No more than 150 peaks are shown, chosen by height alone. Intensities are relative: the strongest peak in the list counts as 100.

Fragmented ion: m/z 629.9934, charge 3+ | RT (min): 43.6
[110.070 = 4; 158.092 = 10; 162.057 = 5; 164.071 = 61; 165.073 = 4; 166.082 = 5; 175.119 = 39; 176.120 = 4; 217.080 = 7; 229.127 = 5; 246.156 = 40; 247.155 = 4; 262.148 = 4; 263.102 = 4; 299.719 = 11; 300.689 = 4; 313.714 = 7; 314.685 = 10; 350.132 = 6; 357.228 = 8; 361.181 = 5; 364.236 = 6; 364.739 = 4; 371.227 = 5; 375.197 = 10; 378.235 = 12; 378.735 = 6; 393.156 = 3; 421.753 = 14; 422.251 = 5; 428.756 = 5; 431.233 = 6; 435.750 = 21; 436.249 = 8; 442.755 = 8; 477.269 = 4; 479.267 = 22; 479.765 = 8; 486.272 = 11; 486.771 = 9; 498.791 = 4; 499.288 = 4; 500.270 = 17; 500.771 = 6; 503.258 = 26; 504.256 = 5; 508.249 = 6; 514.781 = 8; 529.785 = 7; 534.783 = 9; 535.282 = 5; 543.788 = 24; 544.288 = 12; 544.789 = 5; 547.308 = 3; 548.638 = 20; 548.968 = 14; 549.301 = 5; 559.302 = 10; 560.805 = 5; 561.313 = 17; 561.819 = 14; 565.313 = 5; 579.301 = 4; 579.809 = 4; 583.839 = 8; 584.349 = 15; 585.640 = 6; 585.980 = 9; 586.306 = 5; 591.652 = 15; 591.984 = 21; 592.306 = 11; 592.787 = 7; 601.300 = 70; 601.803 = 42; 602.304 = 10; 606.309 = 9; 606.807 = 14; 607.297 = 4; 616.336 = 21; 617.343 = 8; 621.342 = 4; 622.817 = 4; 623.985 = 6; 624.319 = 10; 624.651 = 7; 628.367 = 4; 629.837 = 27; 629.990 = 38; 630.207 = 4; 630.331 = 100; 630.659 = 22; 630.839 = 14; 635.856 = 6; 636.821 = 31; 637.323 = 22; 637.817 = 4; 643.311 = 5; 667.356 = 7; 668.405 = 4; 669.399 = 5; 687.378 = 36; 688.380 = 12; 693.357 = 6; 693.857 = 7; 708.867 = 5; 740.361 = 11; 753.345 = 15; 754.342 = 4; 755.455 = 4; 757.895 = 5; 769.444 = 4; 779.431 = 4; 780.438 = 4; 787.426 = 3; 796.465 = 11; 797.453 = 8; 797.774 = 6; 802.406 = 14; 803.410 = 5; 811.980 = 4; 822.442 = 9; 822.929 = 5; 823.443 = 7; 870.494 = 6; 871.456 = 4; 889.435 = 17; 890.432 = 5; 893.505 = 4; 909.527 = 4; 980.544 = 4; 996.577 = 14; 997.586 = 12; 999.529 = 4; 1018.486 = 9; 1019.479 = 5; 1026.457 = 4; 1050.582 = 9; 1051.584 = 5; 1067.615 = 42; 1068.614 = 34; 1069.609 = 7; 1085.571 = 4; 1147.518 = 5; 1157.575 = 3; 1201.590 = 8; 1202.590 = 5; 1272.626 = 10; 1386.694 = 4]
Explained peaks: 175.119 y1 +R, 246.156 y2 +A, 375.197 y3 +E, 503.258 y4 +Q, 616.336 y5 +L, 687.378 y6 +A, 802.406 y7 +D, 889.435 y8 +S, 1018.486 y9 +E, 1147.518 y10 +E, 708.867 y12^2 +K(me2)L, 822.442 y14^2 +AK(me2), 548.638 y14^3, 591.652 y15^3 +E, 628.367 b5, 314.685 b5^2, 371.227 b6^2 +L, 870.494 b7 +E, 435.750 b7^2, 999.529 b8 +E, 500.270 b8^2, 543.788 b9^2 +S, 1201.590 b10 +D, 601.300 b10^2, 1272.626 b11 +A, 636.821 b11^2, 693.357 b12^2 +L, 158.092 y1-NH3, 229.127 y2-NH3, 534.783 b9-H2O^2, 592.306 b10-H2O^2, 592.787 b10-NH3^2, 217.080 a2, 623.985 p-H2O^3, 624.319 p-NH3^3, 629.990 p^3, 436.249 b7^2 iso1, 500.771 b8^2 iso1, 535.282 b9-H2O^2 iso1, 544.288 b9^2 iso1, 544.789 b9^2 iso2, 548.968 y14^3 iso1, 549.301 y14^3 iso2, 591.984 y15^3 iso1, 601.803 b10^2 iso1, 602.304 b10^2 iso2, 617.343 y5 iso1, 624.651 p-NH3^3 iso1, 637.323 b11^2 iso1, 688.380 y6 iso1, 693.857 b12^2 iso1, 803.410 y7 iso1, 890.432 y8 iso1, 1202.590 b10 iso1
Peptide matches: {"DEAK(me2)K(me2)LEESDALQEAR": 0.85, "anything else": 0.15}
Chemical formula: C79H134N22O31; Calculated monoisotopic mass: 1886.9585 Da; Mass error: -0.1 ppm; Intensity explained: 47%; Bonds covered: 14 of 15; Protein: Mitochondrial import inner membrane translocase subunit TIM44 (Timm44, O35857); Organism: Mus musculus; Precursor neutral mass: 1886.958 Da

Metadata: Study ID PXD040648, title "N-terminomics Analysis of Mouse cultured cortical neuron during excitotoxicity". Species sampled: Mus musculus. Sample details: strain: C57BL/6; material: primary cortical neurons (embryonic, 7 days in vitro); medium: neurobasal medium with B27; extract: N-terminal peptide enrichment (TAILS); fraction: fraction 2. Proteolysis was carried out with trypsin. Which instrument and fragmentation? LTQ Orbitrap and HCD.